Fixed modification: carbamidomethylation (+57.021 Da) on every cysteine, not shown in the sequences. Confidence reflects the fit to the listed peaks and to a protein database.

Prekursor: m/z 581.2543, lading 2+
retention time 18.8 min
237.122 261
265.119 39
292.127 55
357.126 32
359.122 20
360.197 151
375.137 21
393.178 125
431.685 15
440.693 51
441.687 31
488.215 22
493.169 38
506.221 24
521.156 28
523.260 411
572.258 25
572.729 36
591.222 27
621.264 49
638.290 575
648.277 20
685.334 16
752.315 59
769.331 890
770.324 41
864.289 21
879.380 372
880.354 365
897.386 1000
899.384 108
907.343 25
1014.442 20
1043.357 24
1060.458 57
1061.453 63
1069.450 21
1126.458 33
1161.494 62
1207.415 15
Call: TYQMDYANR
Estimated probability: 0.99
Mass error: +1.7 ppm
Cleavages seen: 6 of 8
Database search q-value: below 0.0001
Precursor neutral mass: 1160.494 Da
Assigned peaks: a2 at 237.12, b2 at 265.12, internal YQ at 292.13, y3 at 360.20, internal QMD at 375.14, b3 at 393.18, y7-NH3^2 at 440.69, y4 at 523.26, precursor-H2O^2 at 572.26, y5-NH3 at 621.26, y5 at 638.29, y6-NH3 at 752.32, y6 at 769.33, y7-H2O at 879.38, y7-NH3 at 880.35, y7 at 897.39, y8 at 1060.46, y8 iso1 at 1061.45, precursor at 1161.49

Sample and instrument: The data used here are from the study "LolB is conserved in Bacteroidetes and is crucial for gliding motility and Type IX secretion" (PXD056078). Sample species: Flavobacterium johnsoniae. The protease used was trypsin. Instrument used: timsTOF Pro.